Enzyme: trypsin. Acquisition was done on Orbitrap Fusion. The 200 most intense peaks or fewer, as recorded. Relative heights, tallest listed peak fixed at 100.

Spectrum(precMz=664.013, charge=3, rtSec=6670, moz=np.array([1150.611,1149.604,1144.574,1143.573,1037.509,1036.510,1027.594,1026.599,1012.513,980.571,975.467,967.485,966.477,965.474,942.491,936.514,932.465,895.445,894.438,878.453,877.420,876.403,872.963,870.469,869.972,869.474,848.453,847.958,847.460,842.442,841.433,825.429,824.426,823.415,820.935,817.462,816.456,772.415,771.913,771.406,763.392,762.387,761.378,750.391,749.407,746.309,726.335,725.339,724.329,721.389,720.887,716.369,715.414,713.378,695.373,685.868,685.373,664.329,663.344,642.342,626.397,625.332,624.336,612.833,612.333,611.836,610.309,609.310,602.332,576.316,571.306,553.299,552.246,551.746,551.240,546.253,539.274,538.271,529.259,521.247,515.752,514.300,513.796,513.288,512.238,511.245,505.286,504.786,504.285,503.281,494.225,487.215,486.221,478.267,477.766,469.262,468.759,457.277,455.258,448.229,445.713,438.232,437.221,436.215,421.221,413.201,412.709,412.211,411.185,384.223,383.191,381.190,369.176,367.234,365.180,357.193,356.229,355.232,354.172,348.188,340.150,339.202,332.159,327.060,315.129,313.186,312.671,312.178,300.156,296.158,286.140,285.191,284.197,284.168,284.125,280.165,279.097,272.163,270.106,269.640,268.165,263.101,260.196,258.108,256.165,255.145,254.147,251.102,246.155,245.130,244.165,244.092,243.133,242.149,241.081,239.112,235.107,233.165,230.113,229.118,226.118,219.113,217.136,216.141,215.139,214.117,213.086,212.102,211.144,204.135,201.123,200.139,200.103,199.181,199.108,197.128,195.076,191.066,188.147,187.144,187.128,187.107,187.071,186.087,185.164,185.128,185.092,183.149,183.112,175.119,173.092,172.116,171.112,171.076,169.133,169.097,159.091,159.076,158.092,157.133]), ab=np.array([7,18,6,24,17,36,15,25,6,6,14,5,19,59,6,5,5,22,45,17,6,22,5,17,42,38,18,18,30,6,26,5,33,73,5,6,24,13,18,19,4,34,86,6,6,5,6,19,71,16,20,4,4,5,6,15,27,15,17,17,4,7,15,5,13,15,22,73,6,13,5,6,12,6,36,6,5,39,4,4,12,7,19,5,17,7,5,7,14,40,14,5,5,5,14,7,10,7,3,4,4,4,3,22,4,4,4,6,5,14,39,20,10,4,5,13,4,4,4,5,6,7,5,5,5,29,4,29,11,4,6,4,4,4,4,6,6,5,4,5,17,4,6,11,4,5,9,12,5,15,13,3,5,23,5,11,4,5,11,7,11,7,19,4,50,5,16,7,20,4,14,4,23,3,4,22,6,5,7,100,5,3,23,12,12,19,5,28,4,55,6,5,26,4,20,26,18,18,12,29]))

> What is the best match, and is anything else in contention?
QEGLTIAQLAAAVDAPEHR (prob. 99%)

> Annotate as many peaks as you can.
823.415 y7; 609.310 y5; 724.329 y6; 965.474 y9; 175.119 y1; 894.438 y8; 383.191 int VDAP; 538.271 y4; 1036.510 y10; 824.426 y7 iso1; 312.178 y2; 313.186 int IAQ; 841.433 b8; 242.149 int AAV; 895.445 y8 iso1; 610.309 y5 iso1; 966.477 y9 iso1; 1149.604 y11; 1037.509 y10 iso1; 512.238 b5-NH3; 642.342 b6; 624.336 b6-H2O; 384.223 int AQLA; 158.092 y1-NH3; 230.113 a2; 258.108 b2; 300.156 int EGL; 1150.611 y11 iso1; 511.245 b5-H2O; 877.420 y8-NH3; 695.373 b7-H2O; 412.211 y7²⁺; 286.140 int AVD; 842.442 b8 iso1; 713.378 b7; 967.485 y9 iso2; 936.514 b9-H2O; 214.117 int AAA; 269.640 y4²⁺; 539.274 y4 iso1; 315.129 b3; 825.429 y7 iso2; 241.081 b2-NH3; 411.185 b4-NH3; 529.259 b5; 296.158 y5-H2O²⁺; 521.247 y4-NH3; 284.125 int DAP; 256.165 int LAA
Looks chimeric with: AISELGIYPAVDPLDSSSR/3 at m/z 664.01, with 185.128 b2; 436.215 y4; 551.240 y5; 571.306 b6; 664.329 y6; 761.378 y7; 876.403 y8; 975.467 y9